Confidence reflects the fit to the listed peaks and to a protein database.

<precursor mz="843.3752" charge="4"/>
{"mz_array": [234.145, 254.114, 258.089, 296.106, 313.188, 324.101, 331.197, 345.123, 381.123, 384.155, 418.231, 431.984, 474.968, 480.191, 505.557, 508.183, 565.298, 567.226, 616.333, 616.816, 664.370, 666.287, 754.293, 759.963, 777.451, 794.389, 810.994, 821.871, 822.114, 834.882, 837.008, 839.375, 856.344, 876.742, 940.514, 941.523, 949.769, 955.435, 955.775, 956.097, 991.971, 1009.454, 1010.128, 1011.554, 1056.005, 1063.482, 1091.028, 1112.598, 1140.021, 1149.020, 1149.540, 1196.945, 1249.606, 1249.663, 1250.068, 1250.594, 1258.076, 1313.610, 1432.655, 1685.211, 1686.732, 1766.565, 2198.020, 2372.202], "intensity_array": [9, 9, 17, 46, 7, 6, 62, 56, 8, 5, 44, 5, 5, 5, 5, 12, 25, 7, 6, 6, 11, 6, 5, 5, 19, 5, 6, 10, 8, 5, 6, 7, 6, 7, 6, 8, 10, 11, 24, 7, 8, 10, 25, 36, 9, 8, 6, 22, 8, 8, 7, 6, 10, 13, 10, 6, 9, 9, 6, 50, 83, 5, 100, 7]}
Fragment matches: 234.145: y2, 258.089: int. PC(+57.02), 296.106: int. C(+57.02)Y-CO, 313.188: y3-H2O, 324.101: int. C(+57.02)Y, 331.197: y3, 345.123: b3, 381.123: int. C(+57.02)YG, 384.155: int. YGY, 418.231: y4, 480.191: a4, 508.183: b4, 565.298: y5, 616.333: y11-H2O²⁺, 616.816: y11-NH3²⁺, 664.370: y6, 777.451: y7, 810.994: b20³⁺, 940.514: y8, 941.523: y8 13C, 1009.454: y25³⁺, 1011.554: y9, 1056.005: y18²⁺, 1112.598: y10, 1249.663: y11, 1258.076: y21²⁺, 1313.610: y22-NH3²⁺, 2198.020: y19
Best candidate: SPC(+57.02)YGYQW(+31.99)VSEEHEEAHHTAYLVFSPSK (85%) or another sequence or form (15%)
Modifications: carbamidomethylation on C3 and dioxidation on W8
Theoretical neutral mass: 3369.4673 Da
Mass error: +1.3 ppm
Explained intensity: 58%
Cleavages seen: 15 of 27
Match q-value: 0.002
Species: Homo sapiens
Neutral mass: 3369.472 Da

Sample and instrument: The sample material stems from Homo sapiens. The sample: material: cerebrospinal fluid. The protease here was trypsin. The instrument was Q Exactive. Fragments with a clear isotope pattern were recalculated as singly charged ions.